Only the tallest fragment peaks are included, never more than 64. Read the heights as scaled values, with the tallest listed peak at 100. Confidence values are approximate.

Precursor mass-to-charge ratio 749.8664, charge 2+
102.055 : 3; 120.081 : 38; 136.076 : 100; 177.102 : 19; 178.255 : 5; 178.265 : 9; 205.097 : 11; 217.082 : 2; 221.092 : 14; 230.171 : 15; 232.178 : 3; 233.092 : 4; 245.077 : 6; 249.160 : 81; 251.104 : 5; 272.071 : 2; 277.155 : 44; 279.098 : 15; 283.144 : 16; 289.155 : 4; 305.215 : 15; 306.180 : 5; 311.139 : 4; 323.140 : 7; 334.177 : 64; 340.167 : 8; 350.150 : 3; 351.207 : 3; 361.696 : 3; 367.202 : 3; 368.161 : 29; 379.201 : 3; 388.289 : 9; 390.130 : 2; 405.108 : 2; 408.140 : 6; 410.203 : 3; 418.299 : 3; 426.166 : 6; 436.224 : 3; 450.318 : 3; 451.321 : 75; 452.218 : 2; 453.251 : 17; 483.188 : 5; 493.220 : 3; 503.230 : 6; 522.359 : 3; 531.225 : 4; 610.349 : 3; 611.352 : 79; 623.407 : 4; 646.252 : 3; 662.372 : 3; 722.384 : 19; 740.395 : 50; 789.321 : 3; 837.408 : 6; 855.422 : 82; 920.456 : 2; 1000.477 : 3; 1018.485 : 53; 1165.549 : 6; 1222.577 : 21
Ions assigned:
* 102.055 = Imm-E
* 120.081 = Imm-F
* 136.076 = Imm-Y
* 177.102 = int GF-CO
* 205.097 = int GF
* 217.082 = int DE-CO
* 221.092 = int YG
* 245.077 = int DE
* 249.160 = a2
* 251.104 = int YD-CO
* 277.155 = b2
* 279.098 = int YD
* 283.144 = int FY-CO
* 305.215 = tag ion
* 306.180 = a3
* 311.139 = int FY
* 334.177 = b3
* 368.161 = int YGF
* 390.130 = int YDE-H2O
* 405.108 = int DEC[+57.0215]
* 408.140 = int YDE
* 426.166 = int FYD
* 451.321 = y1
* 483.188 = int GFYD
* 531.225 = int YGFY
* 611.352 = y2
* 722.384 = y3-H2O
* 740.395 = y3
* 837.408 = y4-H2O
* 855.422 = y4
* 1000.477 = y5-H2O
* 1018.485 = y5
* 1165.549 = y6
* 1222.577 = y7
Peptide: IYGFYDEC[+57.0215]K[+304.2071]
Chance of being right: 0.99
Alternatives: none found
Elemental formula: C63[13C]7H100N12[15N]2O20S | Precursor error: +3.2 ppm | Share of listed intensity explained: 86% | Cleavages seen: 7 of 8 | Neutral mass: 1497.718 Da | Stretches of unproven order: I1-Y2

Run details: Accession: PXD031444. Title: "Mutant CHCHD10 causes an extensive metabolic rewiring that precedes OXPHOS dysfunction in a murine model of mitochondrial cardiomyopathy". The sample was taken from Mus musculus. Recorded for this sample: material: heart. The proteins were cleaved with trypsin. Spectra were acquired by HCD fragmentation; the instrument was Orbitrap Fusion Lumos.